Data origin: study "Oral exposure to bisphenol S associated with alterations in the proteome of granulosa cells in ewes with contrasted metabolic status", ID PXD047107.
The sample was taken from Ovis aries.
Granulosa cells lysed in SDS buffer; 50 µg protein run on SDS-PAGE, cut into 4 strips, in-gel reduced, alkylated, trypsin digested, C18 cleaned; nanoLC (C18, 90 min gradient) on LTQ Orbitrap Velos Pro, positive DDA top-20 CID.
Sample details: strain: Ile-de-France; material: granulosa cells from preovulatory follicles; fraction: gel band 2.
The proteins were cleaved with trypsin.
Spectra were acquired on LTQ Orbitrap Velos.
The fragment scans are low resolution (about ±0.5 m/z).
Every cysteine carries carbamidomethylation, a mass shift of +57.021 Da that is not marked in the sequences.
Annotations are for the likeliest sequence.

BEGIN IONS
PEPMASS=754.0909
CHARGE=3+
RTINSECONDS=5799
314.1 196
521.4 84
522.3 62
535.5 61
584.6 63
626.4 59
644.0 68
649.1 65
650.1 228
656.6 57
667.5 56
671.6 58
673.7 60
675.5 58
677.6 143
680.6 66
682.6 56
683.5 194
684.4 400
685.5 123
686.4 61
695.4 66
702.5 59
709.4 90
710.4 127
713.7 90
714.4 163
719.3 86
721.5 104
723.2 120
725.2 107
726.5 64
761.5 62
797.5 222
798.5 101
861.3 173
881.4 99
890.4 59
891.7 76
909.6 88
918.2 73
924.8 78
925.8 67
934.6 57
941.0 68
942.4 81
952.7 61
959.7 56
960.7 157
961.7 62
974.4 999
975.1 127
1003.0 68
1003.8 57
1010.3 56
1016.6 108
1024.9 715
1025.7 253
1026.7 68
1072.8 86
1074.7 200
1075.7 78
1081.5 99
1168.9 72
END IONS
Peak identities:
521.4: y4
684.4: y5
797.5: y6
960.7: y7
1074.7: y8
974.4: y16++
650.1: y16+++
1024.9: y17++
683.5: y17+++
1081.5: y18++
721.5: y18+++
314.1: b3
685.5: y5 13C
798.5: y6 13C
961.7: y7 13C
1075.7: y8 13C
Likeliest peptide: VLTPETVLVLVNYIYFKAR with a sodium ion in place of a proton (+21.982 Da); the site is not settled (confidence 90%)
Taxon: Ovis aries
Observed mass: 2259.251 Da